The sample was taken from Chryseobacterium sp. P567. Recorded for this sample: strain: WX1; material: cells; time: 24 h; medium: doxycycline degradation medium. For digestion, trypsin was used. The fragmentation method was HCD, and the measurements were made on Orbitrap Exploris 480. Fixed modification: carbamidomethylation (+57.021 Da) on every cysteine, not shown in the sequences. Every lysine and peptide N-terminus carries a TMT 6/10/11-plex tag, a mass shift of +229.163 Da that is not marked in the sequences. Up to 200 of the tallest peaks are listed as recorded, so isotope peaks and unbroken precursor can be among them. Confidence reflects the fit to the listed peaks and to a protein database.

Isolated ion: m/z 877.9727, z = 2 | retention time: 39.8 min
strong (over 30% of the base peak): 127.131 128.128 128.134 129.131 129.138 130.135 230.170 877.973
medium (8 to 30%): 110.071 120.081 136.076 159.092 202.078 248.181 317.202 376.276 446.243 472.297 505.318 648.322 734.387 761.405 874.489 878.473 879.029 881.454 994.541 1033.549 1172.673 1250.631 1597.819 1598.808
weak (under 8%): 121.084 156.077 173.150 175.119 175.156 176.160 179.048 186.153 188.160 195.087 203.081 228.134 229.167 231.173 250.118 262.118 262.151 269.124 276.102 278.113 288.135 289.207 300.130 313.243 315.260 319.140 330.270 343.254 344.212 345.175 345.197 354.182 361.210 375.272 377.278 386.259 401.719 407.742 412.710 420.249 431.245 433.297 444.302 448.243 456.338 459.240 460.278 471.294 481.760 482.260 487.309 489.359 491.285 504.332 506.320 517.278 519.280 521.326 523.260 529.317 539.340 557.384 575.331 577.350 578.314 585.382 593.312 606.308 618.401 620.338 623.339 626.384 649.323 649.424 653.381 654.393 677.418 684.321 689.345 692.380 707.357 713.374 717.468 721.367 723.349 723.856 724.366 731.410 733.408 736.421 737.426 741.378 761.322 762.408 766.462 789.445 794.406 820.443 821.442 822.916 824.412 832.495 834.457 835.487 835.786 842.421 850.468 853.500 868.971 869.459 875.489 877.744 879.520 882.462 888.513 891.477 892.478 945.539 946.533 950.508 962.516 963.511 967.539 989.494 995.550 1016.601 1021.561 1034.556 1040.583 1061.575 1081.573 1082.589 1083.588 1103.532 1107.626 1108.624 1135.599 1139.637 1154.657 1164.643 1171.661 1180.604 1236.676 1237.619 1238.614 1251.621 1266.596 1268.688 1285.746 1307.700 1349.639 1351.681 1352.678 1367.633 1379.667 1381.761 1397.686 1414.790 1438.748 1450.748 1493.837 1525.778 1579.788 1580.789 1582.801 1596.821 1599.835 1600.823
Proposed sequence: SMAELLFNDEK
Reliability: 99%
Mods: only the fixed ones
Chemical formula: C72[13C]8H129N15[15N]2O24S
Precursor mass error: -1.0 ppm
Bonds covered: 10 of 10
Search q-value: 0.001
Stretches of unproven order: none
Interpreted peaks: 877.973: prec^2, 128.134: reporter, 129.131: reporter, 127.131: reporter, 128.128: reporter, 130.135: reporter, 129.138: reporter, 230.170: cleaved tag, 376.276: y1, 878.473: prec^2 isotope, 648.322: b4, 120.081: Imm-F, 505.318: y2, 761.405: b5, 874.489: b6, 881.454: y5, 1250.631: b9, 317.202: b1, 994.541: y6, 734.387: y4, 519.280: b3, 868.971: prec-H2O^2, 1107.626: y7, 448.243: b2, 620.338: y3, 1021.561: b7, 869.459: prec-NH3^2, 1438.748: y10, 1307.700: y9, 1351.681: a10, 1236.676: y8, 289.207: a1, 420.249: a2, 875.489: b6 isotope, 882.462: y5 isotope, 733.408: a5, 1379.667: b10, 762.408: b5 isotope, 231.173: cleaved tag isotope, 491.285: a3, 1135.599: b8, 377.278: y1 isotope, 506.320: y2 isotope, 1352.678: a10 isotope, 649.323: b4 isotope, 995.550: y6 isotope, 487.309: y2-H2O, 121.084: Imm-F isotope, 1108.624: y7 isotope